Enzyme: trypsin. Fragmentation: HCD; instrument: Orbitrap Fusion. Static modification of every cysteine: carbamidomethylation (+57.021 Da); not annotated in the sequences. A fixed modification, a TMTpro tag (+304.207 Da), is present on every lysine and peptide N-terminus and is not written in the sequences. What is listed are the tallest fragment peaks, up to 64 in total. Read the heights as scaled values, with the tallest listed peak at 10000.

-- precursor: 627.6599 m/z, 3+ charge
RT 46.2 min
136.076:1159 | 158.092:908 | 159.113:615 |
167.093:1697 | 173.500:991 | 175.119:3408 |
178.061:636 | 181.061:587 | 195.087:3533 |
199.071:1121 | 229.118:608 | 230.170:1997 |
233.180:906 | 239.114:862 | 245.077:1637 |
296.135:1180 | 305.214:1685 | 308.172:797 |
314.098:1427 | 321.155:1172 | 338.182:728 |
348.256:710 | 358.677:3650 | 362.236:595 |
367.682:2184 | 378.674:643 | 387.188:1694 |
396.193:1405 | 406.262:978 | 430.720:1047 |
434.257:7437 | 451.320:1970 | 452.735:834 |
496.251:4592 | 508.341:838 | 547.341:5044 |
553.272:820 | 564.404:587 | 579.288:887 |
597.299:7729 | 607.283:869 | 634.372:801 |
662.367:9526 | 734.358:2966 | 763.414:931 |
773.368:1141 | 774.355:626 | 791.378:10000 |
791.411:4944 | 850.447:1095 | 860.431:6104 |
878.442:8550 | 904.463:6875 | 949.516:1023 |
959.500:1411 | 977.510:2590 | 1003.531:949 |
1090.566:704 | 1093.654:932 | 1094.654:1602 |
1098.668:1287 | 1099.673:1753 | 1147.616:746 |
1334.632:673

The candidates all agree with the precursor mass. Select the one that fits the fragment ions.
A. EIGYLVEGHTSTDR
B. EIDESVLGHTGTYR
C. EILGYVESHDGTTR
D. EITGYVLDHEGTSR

EIDESVLGHTGTYR, choice B.

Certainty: 99%
Identified fragments: 791.378 = y7 | 662.367 = b3 | 878.442 = b5 | 597.299 = y5 | 434.257 = b1 | 904.463 = y8 | 860.431 = b5-H2O | 547.341 = b2 | 791.411 = b4 | 496.251 = y4 | 358.677 = y6-H2O(2+) | 195.087 = internal-GH | 175.119 = y1 | 734.358 = y6 | 977.510 = b6 | 367.682 = y6(2+) | 167.093 = internal-GH-CO | 387.188 = y7-H2O(2+) | 305.214 = whole tag | 245.077 = internal-DE | 959.500 = b6-H2O | 396.193 = y7(2+) | 296.135 = internal-GHT | 321.155 = y2-NH3 | 136.076 = imm Y | 773.368 = y7-H2O | 850.447 = a5 | 949.516 = a6 | 406.262 = a1 | 1003.531 = y9 | 763.414 = a4 | 158.092 = y1-NH3 | 579.288 = y5-H2O | 239.114 = internal-HT | 452.735 = y8(2+) | 634.372 = a3 | 308.172 = internal-LGH | 1147.616 = b8 | 338.182 = y2 | 1090.566 = y10 | 1334.632 = y12 | 774.355 = y7-NH3 | 229.118 = internal-ID